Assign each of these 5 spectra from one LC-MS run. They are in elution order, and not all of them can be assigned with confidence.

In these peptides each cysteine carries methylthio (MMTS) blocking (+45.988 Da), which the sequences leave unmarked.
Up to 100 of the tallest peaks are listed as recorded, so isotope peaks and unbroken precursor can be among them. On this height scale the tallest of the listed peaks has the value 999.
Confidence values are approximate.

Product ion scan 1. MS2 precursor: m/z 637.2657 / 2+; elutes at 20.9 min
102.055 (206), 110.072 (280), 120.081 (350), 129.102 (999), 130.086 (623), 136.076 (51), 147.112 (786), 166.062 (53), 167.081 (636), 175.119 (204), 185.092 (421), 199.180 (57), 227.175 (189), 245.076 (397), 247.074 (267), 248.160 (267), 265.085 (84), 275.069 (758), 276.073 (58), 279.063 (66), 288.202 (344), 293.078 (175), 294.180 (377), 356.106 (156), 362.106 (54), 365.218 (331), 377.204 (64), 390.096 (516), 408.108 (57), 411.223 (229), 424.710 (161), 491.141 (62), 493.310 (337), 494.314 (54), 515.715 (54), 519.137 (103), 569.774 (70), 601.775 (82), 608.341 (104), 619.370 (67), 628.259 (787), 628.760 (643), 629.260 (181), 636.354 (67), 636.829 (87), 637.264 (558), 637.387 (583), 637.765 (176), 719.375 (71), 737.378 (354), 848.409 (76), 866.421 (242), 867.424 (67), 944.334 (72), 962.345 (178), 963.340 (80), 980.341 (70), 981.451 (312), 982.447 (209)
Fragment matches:
y1-H2O+	129.10
precursor-H2O++	628.26
y1+	147.11
b2-H2O+	275.07
precursor-H2O++ isotope	628.76
y1-NH3+	130.09
precursor++	637.26
b3-H2O+	390.10
int(DE)	245.08
y2+	294.18
y6+	737.38
imm. F	120.08
y4+	493.31
y3+	365.22
y8+	981.45
y7+	866.42
y8+ isotope	982.45
a1+	102.06
precursor-H2O++ 2nd isotope	629.26
b8-H2O+	962.35
precursor++ isotope	637.77
b2+	293.08
y7-H2O++	424.71
y5+	608.34
b4-H2O+	519.14
a2+	265.09
b8-H2O+ isotope	963.34
y7-H2O+	848.41
y6-H2O+	719.38
b8+	980.34
y7+ isotope	867.42
int(M(+31.99)D)	279.06
b2-H2O+ isotope	276.07
b3+	408.11
y4+ isotope	494.31
Candidate peptides:
#1 EM(+31.99)DEEDKAFK (90%)

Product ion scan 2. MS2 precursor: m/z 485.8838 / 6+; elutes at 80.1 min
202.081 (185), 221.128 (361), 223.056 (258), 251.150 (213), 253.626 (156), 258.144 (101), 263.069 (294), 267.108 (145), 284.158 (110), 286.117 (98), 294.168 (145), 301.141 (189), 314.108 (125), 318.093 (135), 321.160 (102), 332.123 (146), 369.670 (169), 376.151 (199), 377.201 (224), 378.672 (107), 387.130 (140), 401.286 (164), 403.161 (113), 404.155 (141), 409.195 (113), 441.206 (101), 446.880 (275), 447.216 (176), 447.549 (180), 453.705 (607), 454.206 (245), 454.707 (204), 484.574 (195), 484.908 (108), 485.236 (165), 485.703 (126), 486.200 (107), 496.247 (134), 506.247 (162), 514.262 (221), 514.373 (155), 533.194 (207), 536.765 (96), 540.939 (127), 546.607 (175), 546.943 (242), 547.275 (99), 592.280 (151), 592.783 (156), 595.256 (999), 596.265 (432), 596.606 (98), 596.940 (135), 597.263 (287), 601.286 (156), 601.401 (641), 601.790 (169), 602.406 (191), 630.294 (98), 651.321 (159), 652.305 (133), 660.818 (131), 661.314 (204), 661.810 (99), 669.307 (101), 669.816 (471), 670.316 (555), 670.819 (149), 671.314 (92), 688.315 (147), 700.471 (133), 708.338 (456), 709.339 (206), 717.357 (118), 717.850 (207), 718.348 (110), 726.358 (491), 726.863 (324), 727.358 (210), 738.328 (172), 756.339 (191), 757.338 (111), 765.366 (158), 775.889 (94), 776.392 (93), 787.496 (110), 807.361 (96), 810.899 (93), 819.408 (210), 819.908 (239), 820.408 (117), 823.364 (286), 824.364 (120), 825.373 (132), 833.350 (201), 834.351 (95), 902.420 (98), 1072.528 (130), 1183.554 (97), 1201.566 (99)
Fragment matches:
y11++ isotope	670.32
y12++	726.36
y11++	669.82
y12++ isotope	726.86
y11+++	446.88
y14+++ isotope	546.94
y14++ isotope	819.91
y3+	377.20
y4+	514.26
y12++ 2nd isotope	727.36
y14++	819.41
y12-NH3++	717.85
b4+	533.19
b2+	202.08
y11+++ 2nd isotope	447.55
y11+++ isotope	447.22
y14+++	546.61
y10++ isotope	601.79
y5+	651.32
y6+	765.37
y10-H2O++ isotope	592.78
y10++	601.29
y10-H2O++	592.28
y11++ 2nd isotope	670.82
b3+	404.16
b3-NH3+	387.13
y4-H2O+	496.25
y9+	1072.53
y12-H2O++	717.36
y14++ 2nd isotope	820.41
int(W(+15.99)EA)	403.16
y12-NH3++ isotope	718.35
y2-H2O+	258.14
y10+	1201.57
y14+++ 2nd isotope	547.28
y7+	902.42
y10-H2O+	1183.55
y9++	536.77
y13++	775.89
y13++ isotope	776.39
y14-NH3++	810.90
Candidate peptides:
#1 SNW(+15.99)EAGNTFTCSVLHEGLHNHHTEK (90%)

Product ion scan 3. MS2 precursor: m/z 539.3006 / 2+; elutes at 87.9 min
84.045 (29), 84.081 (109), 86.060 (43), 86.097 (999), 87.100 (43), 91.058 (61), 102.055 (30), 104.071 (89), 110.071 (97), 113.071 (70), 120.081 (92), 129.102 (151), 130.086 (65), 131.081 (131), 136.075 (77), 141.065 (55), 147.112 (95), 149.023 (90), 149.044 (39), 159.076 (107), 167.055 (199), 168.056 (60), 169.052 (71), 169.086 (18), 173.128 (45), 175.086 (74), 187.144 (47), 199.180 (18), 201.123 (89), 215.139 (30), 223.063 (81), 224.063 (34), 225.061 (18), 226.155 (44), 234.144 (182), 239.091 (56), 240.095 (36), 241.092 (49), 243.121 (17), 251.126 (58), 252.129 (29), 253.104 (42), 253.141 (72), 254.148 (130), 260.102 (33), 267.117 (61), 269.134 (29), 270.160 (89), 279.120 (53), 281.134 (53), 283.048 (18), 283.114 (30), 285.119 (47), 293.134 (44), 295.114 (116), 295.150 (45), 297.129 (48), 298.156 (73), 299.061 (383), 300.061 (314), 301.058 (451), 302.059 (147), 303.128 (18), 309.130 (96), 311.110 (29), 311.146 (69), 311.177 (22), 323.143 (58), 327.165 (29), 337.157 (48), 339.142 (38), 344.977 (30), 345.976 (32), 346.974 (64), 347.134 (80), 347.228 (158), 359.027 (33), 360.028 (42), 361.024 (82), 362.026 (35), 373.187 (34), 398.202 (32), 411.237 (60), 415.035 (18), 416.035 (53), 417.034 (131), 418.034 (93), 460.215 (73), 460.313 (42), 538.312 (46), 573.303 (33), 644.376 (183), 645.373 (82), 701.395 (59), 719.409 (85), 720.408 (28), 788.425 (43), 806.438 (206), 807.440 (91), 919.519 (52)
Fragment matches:
imm. L/I	86.10
y7+	806.44
y5-H2O+	644.38
y2+	234.14
y3+	347.23
y1-H2O+	129.10
a2+	131.08
b3-H2O+	254.15
imm. K-NH3	84.08
b2+	159.08
y1+	147.11
y7+ isotope	807.44
y6+	719.41
y5-H2O+ isotope	645.37
int(SGW(+15.99))	347.13
int(LSGW(+15.99))	460.22
y1-NH3+	130.09
y6-H2O+	701.40
b2-H2O+	141.07
y8+	919.52
imm. L/I isotope	87.10
y7-H2O+	788.43
y4+	460.31
int(GW(+15.99)I)	373.19
b5-H2O+	398.20
y6+ isotope	720.41
Candidate peptides:
#1 GTLSGW(+15.99)ILSK (75%)

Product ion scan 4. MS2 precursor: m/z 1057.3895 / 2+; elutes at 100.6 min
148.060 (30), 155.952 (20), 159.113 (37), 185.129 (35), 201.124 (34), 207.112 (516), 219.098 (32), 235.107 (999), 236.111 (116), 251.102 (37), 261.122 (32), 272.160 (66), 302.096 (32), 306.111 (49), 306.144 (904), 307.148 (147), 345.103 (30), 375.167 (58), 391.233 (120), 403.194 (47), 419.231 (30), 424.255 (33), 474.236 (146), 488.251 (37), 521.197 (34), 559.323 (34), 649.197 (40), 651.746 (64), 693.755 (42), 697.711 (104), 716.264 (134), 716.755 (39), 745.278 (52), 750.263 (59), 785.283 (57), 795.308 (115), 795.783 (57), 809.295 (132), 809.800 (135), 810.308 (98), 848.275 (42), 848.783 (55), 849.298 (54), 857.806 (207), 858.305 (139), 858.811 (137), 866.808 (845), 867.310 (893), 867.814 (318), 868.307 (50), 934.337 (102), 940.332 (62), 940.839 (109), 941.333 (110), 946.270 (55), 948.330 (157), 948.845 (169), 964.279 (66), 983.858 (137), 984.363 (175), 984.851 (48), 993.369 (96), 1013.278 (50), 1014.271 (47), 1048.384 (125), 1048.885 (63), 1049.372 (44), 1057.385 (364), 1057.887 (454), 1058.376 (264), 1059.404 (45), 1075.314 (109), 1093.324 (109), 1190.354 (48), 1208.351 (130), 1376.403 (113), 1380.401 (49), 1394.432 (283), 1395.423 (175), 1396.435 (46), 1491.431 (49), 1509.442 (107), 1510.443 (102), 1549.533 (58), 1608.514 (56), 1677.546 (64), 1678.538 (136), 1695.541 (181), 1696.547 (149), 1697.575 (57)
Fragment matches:
b2+	235.11
b3+	306.14
a2+	207.11
precursor++ isotope	1057.89
precursor++	1057.39
y12+	1394.43
y15+	1695.54
y15+ isotope	1696.55
b3+ isotope	307.15
y15-NH3+	1678.54
y10+	1208.35
precursor-H2O++	1048.38
a4+	391.23
b2+ isotope	236.11
y12-H2O+	1376.40
y9+	1093.32
y9-H2O+	1075.31
y13+	1509.44
y13+ isotope	1510.44
int(ALS)	272.16
y8+	964.28
y15-H2O+	1677.55
precursor-H2O++ isotope	1048.89
y14+	1608.51
y8-H2O+	946.27
y13-H2O+	1491.43
y10-H2O+	1190.35
b5-H2O+	488.25
int(AL)	185.13
int(LS)	201.12
y2+	219.10
int(DGE)	302.10
b4+	419.23
y1+	148.06
Candidate peptides:
#1 YAALSVDGEDENEGEDYAE plus a potassium ion in place of a proton (+37.956 Da), site not determined (90%)

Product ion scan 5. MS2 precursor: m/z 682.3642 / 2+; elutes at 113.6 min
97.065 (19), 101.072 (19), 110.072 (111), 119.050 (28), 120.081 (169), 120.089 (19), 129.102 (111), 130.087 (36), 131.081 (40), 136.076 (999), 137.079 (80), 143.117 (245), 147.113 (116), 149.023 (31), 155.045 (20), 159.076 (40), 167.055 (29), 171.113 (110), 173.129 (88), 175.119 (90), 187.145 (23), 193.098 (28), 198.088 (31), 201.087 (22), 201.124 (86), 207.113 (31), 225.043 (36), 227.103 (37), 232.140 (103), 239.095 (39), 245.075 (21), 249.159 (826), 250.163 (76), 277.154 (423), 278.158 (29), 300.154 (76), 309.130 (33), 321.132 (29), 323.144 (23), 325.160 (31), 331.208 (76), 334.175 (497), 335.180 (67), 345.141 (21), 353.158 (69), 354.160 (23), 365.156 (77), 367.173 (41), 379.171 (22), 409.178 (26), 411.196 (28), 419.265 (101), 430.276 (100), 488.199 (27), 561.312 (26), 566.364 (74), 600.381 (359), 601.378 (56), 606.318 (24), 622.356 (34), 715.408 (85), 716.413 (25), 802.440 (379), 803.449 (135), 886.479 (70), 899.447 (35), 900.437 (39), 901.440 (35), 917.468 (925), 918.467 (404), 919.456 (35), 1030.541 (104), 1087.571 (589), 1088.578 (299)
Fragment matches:
imm. Y	136.08
y9+	917.47
a2+	249.16
y11+	1087.57
b3+	334.18
b2+	277.15
y9+ isotope	918.47
y8+	802.44
y6+	600.38
y11+ isotope	1088.58
int(LG-CO)	143.12
y8+ isotope	803.45
int(LG)	171.11
y10+	1030.54
y2+	232.14
y4+	430.28
y1+	175.12
y7+	715.41
imm. Y isotope	137.08
a2+ isotope	250.16
y3+	331.21
b3+ isotope	335.18
y9-NH3+	900.44
y9-NH3+ isotope	901.44
b2+ isotope	278.16
y7+ isotope	716.41
Candidate peptides:
#1 YLGIN(+0.98)SDGLVVGR (99%)

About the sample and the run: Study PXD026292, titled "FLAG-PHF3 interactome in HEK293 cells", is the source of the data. Sampled organism(s): Homo sapiens. Conditions of this sample: strain: HEK293T; material: cells (anti-FLAG immunoprecipitate); treatment: empty vector control; time: 48 h after transfection; extract: glycine eluate, trypsin digest. The proteins had been digested by trypsin. Measured on Q Exactive (HCD).